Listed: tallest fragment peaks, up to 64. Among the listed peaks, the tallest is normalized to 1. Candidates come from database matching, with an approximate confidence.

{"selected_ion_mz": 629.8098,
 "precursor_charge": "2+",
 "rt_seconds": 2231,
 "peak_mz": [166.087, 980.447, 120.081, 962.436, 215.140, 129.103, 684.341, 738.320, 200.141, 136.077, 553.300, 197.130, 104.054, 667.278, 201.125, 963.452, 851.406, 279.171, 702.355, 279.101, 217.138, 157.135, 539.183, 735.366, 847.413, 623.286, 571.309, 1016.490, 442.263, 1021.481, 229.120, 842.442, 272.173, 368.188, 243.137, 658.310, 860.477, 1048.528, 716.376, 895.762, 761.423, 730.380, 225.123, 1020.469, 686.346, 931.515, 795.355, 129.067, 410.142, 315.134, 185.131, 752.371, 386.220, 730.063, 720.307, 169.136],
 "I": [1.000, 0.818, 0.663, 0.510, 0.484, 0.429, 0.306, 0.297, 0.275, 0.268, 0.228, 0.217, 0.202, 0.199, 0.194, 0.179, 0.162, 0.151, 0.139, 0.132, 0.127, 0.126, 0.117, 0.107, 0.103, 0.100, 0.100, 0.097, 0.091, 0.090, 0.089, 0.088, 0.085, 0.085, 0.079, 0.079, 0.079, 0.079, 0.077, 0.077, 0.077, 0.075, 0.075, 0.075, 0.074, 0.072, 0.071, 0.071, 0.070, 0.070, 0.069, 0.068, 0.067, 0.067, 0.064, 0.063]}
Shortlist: {"EIAKEMYDIF": 0.99}
Modifications: none; Error: +7.9 ppm; Explained intensity: 65%; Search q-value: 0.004; Protein match: DUF499 domain-containing protein (GFC01_12375, A0A6N7ISI3); Position in protein: 270-279; Precursor neutral mass: 1257.605 Da; Specificity: one end was not made by the enzyme; Stretches of unproven order: E1-I2, A3-K4, Y7-D8
Explained peaks: 166.087 (y1), 980.447 (b8), 120.081 (immonium F), 962.436 (b8-18), 215.140 (a2), 684.341 (b6-18), 200.141 (internal AK), 136.077 (immonium Y), 553.300 (b5-18), 104.054 (immonium M), 201.125 (internal DI-28), 279.171 (y2), 702.355 (b6), 279.101 (internal YD), 157.135 (internal IA-28), 539.183 (internal EMYD), 847.413 (b7-18), 571.309 (b5), 1016.490 (y8), 442.263 (b4), 229.120 (internal DI), 243.137 (b2), 225.123 (b2-18), 410.142 (internal MYD), 185.131 (internal IA)

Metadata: The sample derives from Desulfofundulus sp. TPOSR. Sample conditions: strain: TPOSR (DSM 110707); genome: GCF_011393055.1; material: cells; treatment: methanol (20 mM) as electron donor; time: mid-exponential phase. Peptides were generated by digestion with trypsin. The instrument was Orbitrap Exploris 480, and the fragmentation method was HCD.